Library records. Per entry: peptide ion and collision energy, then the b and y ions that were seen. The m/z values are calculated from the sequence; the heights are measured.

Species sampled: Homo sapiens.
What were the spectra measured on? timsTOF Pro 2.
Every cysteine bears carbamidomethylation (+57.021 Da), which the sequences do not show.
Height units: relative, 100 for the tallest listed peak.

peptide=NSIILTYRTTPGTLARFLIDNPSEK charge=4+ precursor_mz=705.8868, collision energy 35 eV
315.166, Intensität 100 b3
428.250, Intensität 22 b4
460.240, Intensität 4 y4
531.801, Intensität 47 b9 2+
574.283, Intensität 21 y5
752.412, Intensität 39 y13 2+
780.923, Intensität 25 y14 2+
802.394, Intensität 26 y7
829.449, Intensität 34 y15 2+
879.973, Intensität 36 y16 2+
930.497, Intensität 48 y17 2+
1062.547, Intensität 18 y9
1181.150, Intensität 17 b21 2+

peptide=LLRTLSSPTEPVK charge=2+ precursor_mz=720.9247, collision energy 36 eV
246.181, Intensität 54 y2
343.234, Intensität 100 y3
383.277, Intensität 55 b3
472.277, Intensität 56 y4
670.377, Intensität 34 y6
684.440, Intensität 34 b6
757.409, Intensität 63 y7
771.472, Intensität 51 b7
844.441, Intensität 68 y8
1058.573, Intensität 13 y10
1098.615, Intensität 43 b10

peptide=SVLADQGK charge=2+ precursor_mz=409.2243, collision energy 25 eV
332.193, Intensität 69 y3
371.229, Intensität 92 b4
447.220, Intensität 100 y4
518.257, Intensität 77 y5
631.341, Intensität 71 y6
730.409, Intensität 18 y7

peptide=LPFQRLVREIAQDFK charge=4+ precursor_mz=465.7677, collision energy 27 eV
294.181, Intensität 62 y2
537.267, Intensität 65 y4
608.304, Intensität 45 y5
687.896, Intensität 85 y11 2+
751.926, Intensität 100 y12 2+
850.430, Intensität 15 y7
1105.600, Intensität 31 y9

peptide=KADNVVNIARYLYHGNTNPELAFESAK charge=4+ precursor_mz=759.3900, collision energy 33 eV
315.166, Intensität 61 b3
326.669, Intensität 100 y6 2+
496.258, Intensität 91 y9 2+
581.293, Intensität 49 y5
603.804, Intensität 70 y11 2+
627.346, Intensität 42 b6
652.330, Intensität 48 y6
679.383, Intensität 9 b12 2+
741.389, Intensität 58 b7
757.865, Intensität 93 y14 2+
765.414, Intensität 62 y7
829.444, Intensität 85 b14 2+
894.457, Intensität 63 y8
914.976, Intensität 86 b16 2+
991.509, Intensität 77 y9
1022.522, Intensität 63 b18 2+
1105.552, Intensität 68 y10
1135.569, Intensität 89 b20 2+

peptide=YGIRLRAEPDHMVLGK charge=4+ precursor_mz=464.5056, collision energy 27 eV
317.218, Intensität 47 y3
342.697, Intensität 35 y6 2+
416.287, Intensität 38 y4
480.275, Intensität 61 b8 2+
547.327, Intensität 11 y5
586.315, Intensität 100 b10 2+
654.844, Intensität 68 b11 2+
683.369, Intensität 23 y12 2+
684.386, Intensität 12 y6
720.364, Intensität 22 b12 2+
769.898, Intensität 25 b13 2+
1171.622, Intensität 9 b10

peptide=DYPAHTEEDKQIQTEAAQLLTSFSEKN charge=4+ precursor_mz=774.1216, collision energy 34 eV
261.156, Intensität 24 y2
406.693, Intensität 53 y7 2+
477.230, Intensität 33 y4
519.777, Intensität 31 y9 2+
583.806, Intensität 39 y10 2+
584.246, Intensität 33 b5
593.754, Intensität 30 b10 2+
624.299, Intensität 59 y5
711.331, Intensität 52 y6
714.326, Intensität 32 b12 2+
812.378, Intensität 100 y7
828.879, Intensität 21 b14 2+
893.400, Intensität 43 b15 2+
925.463, Intensität 35 y8
928.919, Intensität 39 b16 2+
943.379, Intensität 15 b8
964.437, Intensität 53 b17 2+
1028.466, Intensität 61 b18 2+
1038.547, Intensität 20 y9
1058.406, Intensität 15 b9
1085.008, Intensität 41 b19 2+
1141.550, Intensität 30 b20 2+
1166.605, Intensität 10 y10
1237.642, Intensität 19 y11
1308.679, Intensität 11 y12

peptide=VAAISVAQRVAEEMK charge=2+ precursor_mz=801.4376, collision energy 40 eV
242.150, Intensität 100 b3
278.153, Intensität 62 y2
407.196, Intensität 68 y3
442.266, Intensität 56 b5
536.238, Intensität 54 y4
607.276, Intensität 65 y5
612.372, Intensität 62 b7
706.344, Intensität 78 y6
740.430, Intensität 43 b8
862.445, Intensität 100 y7
990.504, Intensität 67 y8
995.600, Intensität 75 b10
1061.541, Intensität 66 y9
1066.637, Intensität 39 b11
1160.609, Intensität 59 y10
1195.679, Intensität 21 b12
1247.641, Intensität 51 y11
1324.722, Intensität 70 b13
1455.762, Intensität 38 b14

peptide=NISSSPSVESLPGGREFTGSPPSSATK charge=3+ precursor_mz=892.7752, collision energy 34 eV
315.166, Intensität 87 b3
402.198, Intensität 48 b4
489.230, Intensität 66 b5
788.392, Intensität 30 y16 2+
888.450, Intensität 87 y18 2+
952.971, Intensität 79 y19 2+
988.458, Intensität 100 b10
1046.021, Intensität 8 y21 2+
1094.548, Intensität 88 y22 2+
1101.542, Intensität 71 b11
1225.096, Intensität 92 y25 2+